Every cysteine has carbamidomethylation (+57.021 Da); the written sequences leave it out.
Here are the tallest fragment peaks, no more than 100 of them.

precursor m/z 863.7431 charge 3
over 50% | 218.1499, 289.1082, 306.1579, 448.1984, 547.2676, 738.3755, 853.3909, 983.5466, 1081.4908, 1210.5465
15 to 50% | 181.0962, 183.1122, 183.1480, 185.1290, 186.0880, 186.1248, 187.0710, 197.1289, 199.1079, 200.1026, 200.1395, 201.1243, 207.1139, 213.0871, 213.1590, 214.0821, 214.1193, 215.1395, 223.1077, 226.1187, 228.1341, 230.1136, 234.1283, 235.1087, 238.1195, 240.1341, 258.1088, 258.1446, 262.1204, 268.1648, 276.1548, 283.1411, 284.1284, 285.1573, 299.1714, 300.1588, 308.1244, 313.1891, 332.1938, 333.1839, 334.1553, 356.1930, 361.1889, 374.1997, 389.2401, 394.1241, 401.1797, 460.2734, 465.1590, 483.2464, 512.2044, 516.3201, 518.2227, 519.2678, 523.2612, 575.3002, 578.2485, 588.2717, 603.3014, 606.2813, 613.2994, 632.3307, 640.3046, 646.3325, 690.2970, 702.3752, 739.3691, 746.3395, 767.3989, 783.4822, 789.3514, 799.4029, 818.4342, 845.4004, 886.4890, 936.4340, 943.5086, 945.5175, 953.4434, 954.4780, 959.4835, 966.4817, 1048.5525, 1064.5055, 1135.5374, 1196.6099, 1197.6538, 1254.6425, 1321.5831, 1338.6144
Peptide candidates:
#1 WFNVVSYGLNAQEDIDYDALEK (confidence 99%)
Modifications: none | Formula: C118H169N27O39 | Explained intensity: 35% | Backbone bonds with an ion: 15 of 21 | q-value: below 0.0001 | Protein: Serine hydroxymethyltransferase (glyA, Q1LJX3)
Ions assigned:
* 258.1446 = y2-H2O
* 276.1548 = y2
* 285.1573 = internal GLN
* 299.1714 = internal LNA
* 306.1579 = a2
* 308.1244 = internal SYG
* 313.1891 = internal NVV
* 334.1553 = b2
* 356.1930 = internal GLNA
* 361.1889 = internal FNV
* 389.2401 = y3
* 394.1241 = internal DYD
* 448.1984 = b3
* 460.2734 = y4
* 465.1590 = internal DYDA
* 519.2678 = a4
* 547.2676 = b4
* 575.3002 = y5
* 646.3325 = b5
* 738.3755 = y6
* 853.3909 = y7
* 936.4340 = b8-NH3
* 953.4434 = b8
* 966.4817 = y8
* 1081.4908 = y9
* 1210.5465 = y10
* 1321.5831 = y11-NH3
* 1338.6144 = y11

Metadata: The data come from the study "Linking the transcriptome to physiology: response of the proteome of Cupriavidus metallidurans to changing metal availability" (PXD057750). The sample derives from Cupriavidus metallidurans CH34. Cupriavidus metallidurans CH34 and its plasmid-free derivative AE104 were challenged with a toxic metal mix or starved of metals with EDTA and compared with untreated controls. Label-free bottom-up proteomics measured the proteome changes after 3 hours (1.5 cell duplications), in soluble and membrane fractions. Experimental condition: medium: Tris-buffered mineral salt medium with sodium gluconate. Proteins were subjected to digestion with trypsin. The fragmentation method was HCD, and the measurements were made on Orbitrap Exploris 480.